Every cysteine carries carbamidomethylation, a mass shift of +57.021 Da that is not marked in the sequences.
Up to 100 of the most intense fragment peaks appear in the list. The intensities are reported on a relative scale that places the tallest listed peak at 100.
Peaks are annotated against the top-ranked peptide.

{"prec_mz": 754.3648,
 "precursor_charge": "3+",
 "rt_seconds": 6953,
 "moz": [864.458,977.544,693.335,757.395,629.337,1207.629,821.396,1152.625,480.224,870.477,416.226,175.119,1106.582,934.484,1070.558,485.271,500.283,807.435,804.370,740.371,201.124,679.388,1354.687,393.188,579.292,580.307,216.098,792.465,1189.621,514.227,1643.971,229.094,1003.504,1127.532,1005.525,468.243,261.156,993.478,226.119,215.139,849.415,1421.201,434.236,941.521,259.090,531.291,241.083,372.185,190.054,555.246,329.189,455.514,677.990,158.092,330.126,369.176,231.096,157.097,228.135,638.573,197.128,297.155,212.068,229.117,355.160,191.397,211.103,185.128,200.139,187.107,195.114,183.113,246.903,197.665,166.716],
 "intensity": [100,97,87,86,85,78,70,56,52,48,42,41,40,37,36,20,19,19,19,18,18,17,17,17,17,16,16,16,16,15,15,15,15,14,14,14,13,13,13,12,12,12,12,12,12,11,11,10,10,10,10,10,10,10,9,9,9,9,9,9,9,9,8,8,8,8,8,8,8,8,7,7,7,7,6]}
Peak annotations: y(1) +R 175.119, y(3) +M[Oxidation]A 393.188, y(4) +S 480.224, y(5) +V 579.292, y(6) +N 693.335, y(7) +Q 821.396, y(8) +L 934.484, y(9) +A 1005.525, b(2) +GV 157.097, b(4) +TN 372.185, b(5) +I 485.271, b(11) 1127.532, y(1)-NH3 158.092, y(4)-CH4SO 416.226, y(6)-CH4SO 629.337, y(7)-CH4SO 757.395, y(7)-NH3 804.370, y(8)-CH4SO 870.477, y(9)-CH4SO 941.521, y(10)-CH4SO 1070.558, y(18)-H2O++ 993.478, b(4)-NH3 355.160, b(5)-NH3 468.243
Top candidate: GVTNIGNNDIEEALQNVSM[Oxidation]AR
Match probability: 99%
Mods: oxidation on M19
Monoisotopic mass: 2260.0754 Da
Share of listed intensity explained: 45%
Backbone bonds with an ion: 12 of 20
Taxon: Mytilus edulis
Measured neutral mass: 2260.073 Da

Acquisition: Organism(s): Mytilus edulis. Digested with trypsin. Acquisition was done on Q Exactive.